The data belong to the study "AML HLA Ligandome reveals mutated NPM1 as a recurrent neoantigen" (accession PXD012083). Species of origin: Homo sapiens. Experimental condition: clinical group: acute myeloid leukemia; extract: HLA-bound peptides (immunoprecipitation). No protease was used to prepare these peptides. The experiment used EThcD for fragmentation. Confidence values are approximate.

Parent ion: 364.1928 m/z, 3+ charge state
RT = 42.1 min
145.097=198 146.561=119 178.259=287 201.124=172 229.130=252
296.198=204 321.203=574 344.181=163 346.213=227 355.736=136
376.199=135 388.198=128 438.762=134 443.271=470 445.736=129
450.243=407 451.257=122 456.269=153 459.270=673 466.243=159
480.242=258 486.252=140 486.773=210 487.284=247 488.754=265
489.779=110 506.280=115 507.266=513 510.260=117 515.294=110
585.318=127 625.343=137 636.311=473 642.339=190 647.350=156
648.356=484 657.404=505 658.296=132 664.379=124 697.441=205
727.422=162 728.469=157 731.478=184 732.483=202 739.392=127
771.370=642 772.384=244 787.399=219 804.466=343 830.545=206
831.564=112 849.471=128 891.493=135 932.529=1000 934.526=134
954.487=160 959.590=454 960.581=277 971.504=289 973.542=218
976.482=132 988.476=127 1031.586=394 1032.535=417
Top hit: FREGERPSL
Estimated probability: 99%
Also possible: -
Chemical formula: C47H75N15O15; Monoisotopic mass: 1089.5567 Da; Precursor error: -0.1 ppm; Intensity explained: 28%; From protein: Eukaryotic translation initiation factor 3 subunit M (EIF3M, Q7L2H7); Position in protein: 93-101; Species: Homo sapiens; Measured neutral mass: 1089.557 Da
Annotation:
145.097=198 [unknown] 146.561=119 [unknown] 178.259=287 [unknown] 201.124=172 [y2-H2O] 229.130=252 [unknown]
296.198=204 [unknown] 321.203=574 [c2] 344.181=163 [unknown] 346.213=227 [unknown] 355.736=136 [unknown]
376.199=135 [unknown] 388.198=128 [b6^2] 438.762=134 [unknown] 443.271=470 [unknown] 445.736=129 [unknown]
450.243=407 [c3] 451.257=122 [unknown] 456.269=153 [z4] 459.270=673 [unknown] 466.243=159 [unknown]
480.242=258 [b8^2] 486.252=140 [unknown] 486.773=210 [unknown] 487.284=247 [unknown] 488.754=265 [c8^2]
489.779=110 [unknown] 506.280=115 [unknown] 507.266=513 [c4] 510.260=117 [unknown] 515.294=110 [unknown]
585.318=127 [z5] 625.343=137 [unknown] 636.311=473 [c5] 642.339=190 [z6] 647.350=156 [unknown]
648.356=484 [unknown] 657.404=505 [unknown] 658.296=132 [unknown] 664.379=124 [unknown] 697.441=205 [unknown]
727.422=162 [unknown] 728.469=157 [unknown] 731.478=184 [unknown] 732.483=202 [unknown] 739.392=127 [unknown]
771.370=642 [z7] 772.384=244 [z7+H] 787.399=219 [y7] 804.466=343 [unknown] 830.545=206 [unknown]
831.564=112 [unknown] 849.471=128 [unknown] 891.493=135 [unknown] 932.529=1000 [unknown] 934.526=134 [unknown]
954.487=160 [unknown] 959.590=454 [unknown] 960.581=277 [unknown] 971.504=289 [unknown] 973.542=218 [unknown]
976.482=132 [c8] 988.476=127 [unknown] 1031.586=394 [unknown] 1032.535=417 [unknown]